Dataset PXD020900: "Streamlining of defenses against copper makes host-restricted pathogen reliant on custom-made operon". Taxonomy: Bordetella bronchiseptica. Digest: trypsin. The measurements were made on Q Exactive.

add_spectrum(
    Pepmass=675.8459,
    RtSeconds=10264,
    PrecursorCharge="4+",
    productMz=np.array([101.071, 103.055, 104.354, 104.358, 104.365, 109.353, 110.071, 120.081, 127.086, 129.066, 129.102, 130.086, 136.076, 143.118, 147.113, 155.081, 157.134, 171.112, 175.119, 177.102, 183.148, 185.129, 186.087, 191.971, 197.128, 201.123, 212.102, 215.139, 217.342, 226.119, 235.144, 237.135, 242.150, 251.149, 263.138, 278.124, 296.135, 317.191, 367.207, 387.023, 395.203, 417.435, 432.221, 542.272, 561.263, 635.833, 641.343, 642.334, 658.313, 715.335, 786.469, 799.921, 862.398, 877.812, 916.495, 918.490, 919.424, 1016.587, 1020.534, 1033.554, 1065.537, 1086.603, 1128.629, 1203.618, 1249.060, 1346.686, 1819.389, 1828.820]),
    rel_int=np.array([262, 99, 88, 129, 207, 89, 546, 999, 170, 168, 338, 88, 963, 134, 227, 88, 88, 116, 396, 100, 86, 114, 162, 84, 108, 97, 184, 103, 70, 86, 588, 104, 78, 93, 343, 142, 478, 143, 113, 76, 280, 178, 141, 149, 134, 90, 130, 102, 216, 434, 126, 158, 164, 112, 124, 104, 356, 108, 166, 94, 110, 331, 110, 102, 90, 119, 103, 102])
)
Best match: SAHVFVQGYRPGGLQALGFGPEDAAR
How sure: very likely
Other possibilities: nothing close
Elemental formula: C121H182N36O35 | Error: -0.9 ppm | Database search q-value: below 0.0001 | Residues the ladder does not order: S1-H3, Q7-L17
Peaks accounted for:
imm Q: 101.071
imm H: 110.071
imm F: 120.081
internal PG-CO: 127.086
imm Y: 136.076
internal GL-CO: 143.118
internal PG: 155.081
internal AL-CO: 157.134
internal GL: 171.112
y1: 175.119
internal AL: 185.129
internal QG: 186.087
internal PGG: 212.102
internal HV: 237.135
internal LQ: 242.150
b3-H2O: 278.124
b3: 296.135
y3: 317.191
a4: 367.207
b4: 395.203
y4: 432.221
b5: 542.272
y5: 561.263
b6: 641.343
y6: 658.313
y7: 715.335
y8: 862.398
y9: 919.424